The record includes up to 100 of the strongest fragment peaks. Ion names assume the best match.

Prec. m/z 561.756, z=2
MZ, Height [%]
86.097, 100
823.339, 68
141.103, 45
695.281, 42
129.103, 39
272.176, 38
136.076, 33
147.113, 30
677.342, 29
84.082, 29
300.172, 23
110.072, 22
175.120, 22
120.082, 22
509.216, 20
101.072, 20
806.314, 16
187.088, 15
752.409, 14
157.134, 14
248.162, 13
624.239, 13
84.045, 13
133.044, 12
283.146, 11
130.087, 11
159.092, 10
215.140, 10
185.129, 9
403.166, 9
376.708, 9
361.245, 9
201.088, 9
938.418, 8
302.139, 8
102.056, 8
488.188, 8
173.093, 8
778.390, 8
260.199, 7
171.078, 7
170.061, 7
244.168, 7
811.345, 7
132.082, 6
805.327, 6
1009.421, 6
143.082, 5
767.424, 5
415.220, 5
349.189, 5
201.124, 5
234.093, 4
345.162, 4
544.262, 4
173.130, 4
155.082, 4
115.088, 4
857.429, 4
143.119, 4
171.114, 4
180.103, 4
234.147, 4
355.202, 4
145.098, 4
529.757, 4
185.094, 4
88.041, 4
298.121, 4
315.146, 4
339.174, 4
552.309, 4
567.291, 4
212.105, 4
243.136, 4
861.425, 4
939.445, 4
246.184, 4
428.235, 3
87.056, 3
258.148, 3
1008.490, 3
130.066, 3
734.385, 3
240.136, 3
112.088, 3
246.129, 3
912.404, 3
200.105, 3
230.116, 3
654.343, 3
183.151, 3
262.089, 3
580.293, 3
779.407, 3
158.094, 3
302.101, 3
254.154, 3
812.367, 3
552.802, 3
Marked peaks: immonium Q-NH3 84.045, immonium L/I 86.097, immonium D 88.041, immonium Q 101.072, immonium R-NH3 112.088, immonium C(cam) 133.044, y1-NH3 158.094, immonium W 159.092, y1 175.120, a2 272.176, b2 300.172, y3 349.189, y7-H2O^2+ 403.166, b3 428.235, y4 509.216, y5 624.239, y6 695.281, y7-H2O 805.327, y7-NH3 806.314, y7 823.339, y8 1009.421
Best hit: LWQADC[Carbamidomethyl]SSR, probability 99%
Theoretical neutral mass: 1121.4924 Da | Share of listed intensity explained: 41% | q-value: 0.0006 | Taxon: Homo sapiens | Observed mass: 1121.497 Da

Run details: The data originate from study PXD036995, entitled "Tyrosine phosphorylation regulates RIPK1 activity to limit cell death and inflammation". Organism: Homo sapiens. Sample conditions: strain: HEK293T; material: cells; genotype: overexpression of Flag-tagged human RIPK1; treatment: anti-Flag pull-down of Flag-RIPK1; extract: anti-Flag immunoprecipitate, in-gel tryptic digest. Protease used: trypsin. Fragmentation: HCD; instrument: Orbitrap Fusion.